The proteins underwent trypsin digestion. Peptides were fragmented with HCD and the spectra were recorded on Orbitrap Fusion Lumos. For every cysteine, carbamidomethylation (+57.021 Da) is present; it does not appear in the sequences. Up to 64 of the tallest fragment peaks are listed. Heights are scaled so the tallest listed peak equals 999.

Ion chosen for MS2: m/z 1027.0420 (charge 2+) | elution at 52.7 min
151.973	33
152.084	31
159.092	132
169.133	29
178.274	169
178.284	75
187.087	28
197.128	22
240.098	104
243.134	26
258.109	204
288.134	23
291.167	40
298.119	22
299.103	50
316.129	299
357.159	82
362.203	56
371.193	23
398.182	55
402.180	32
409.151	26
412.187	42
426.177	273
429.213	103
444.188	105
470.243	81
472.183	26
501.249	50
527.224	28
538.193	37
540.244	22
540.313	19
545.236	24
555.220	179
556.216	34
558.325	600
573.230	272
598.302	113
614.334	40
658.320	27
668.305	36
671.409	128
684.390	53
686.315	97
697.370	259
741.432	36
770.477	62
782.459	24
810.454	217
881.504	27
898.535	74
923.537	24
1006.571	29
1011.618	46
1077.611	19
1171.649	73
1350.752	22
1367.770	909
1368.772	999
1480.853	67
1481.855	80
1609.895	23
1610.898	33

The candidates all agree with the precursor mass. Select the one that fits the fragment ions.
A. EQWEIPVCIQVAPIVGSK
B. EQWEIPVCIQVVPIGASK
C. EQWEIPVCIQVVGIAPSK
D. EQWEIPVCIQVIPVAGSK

The answer is EQWEIPVCIQVIPVAGSK, option D.

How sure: 99%
Labelled peaks: [(159.092, "imm W"), (169.133, "int(PV-CO)"), (197.128, "int(PV)"), (240.098, "b2-H2O"), (243.134, "int(EI)"), (258.109, "b2"), (288.134, "int(WE-CO)"), (291.167, "y3"), (298.119, "int(WE-H2O)"), (316.129, "int(WE)"), (357.159, "int(PVC)"), (362.203, "y4"), (402.180, "int(CIQ)"), (426.177, "b3-H2O"), (429.213, "int(WEI)"), (444.188, "b3"), (470.243, "int(IPVC)"), (501.249, "int(VCIQ)"), (540.313, "y6-H2O"), (545.236, "a4"), (555.220, "b4-H2O"), (558.325, "y6"), (573.230, "b4"), (598.302, "int(PVCIQ)"), (658.320, "a5"), (668.305, "b5-H2O"), (671.409, "y7"), (684.390, "y13++"), (686.315, "b5"), (697.370, "int(PVCIQV)"), (770.477, "y8"), (881.504, "y9-NH3"), (898.535, "y9"), (1011.618, "y10"), (1171.649, "y11"), (1350.752, "y13-NH3"), (1367.770, "y13"), (1368.772, "y13 isotope"), (1480.853, "y14"), (1481.855, "y14 isotope"), (1609.895, "y15"), (1610.898, "y15 isotope")]